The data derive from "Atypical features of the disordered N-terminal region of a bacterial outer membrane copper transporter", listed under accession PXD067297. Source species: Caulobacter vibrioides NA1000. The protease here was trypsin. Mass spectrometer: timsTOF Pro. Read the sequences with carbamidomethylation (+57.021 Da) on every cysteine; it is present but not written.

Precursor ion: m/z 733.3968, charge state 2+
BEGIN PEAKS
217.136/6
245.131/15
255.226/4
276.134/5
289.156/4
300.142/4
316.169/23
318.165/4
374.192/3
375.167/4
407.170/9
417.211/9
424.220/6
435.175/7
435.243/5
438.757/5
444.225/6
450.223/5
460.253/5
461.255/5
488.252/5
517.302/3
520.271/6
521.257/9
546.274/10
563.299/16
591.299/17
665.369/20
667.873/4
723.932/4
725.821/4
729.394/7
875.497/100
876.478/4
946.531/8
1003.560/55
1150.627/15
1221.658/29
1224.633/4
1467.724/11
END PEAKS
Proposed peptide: MLAFGAPIAGLNYK
ID confidence: very strong, 99%
Elemental formula: C69H108N16O17S | Matched intensity: 70% | Backbone bonds with an ion: 8 of 13 | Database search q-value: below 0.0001 | Protein: MutT/nudix family hydrolase (CCNA_01184, A0A0H3C7B5) | Position in protein: 1-14 | Observed mass: 1464.779 Da | Residues whose order the peaks leave open: P7-I8, A9-L11, N12-K14
What each peak is: a2 at 217.136, b2 at 245.131, AFG internal at 276.134, b3 at 316.169, y3 at 424.220, y4-NH3 at 520.271, a6 at 563.299, b6 at 591.299, y6 at 665.369, y13^2 at 667.873, y8 at 875.497, y9 at 946.531, y10 at 1003.560, y11 at 1150.627, y12 at 1221.658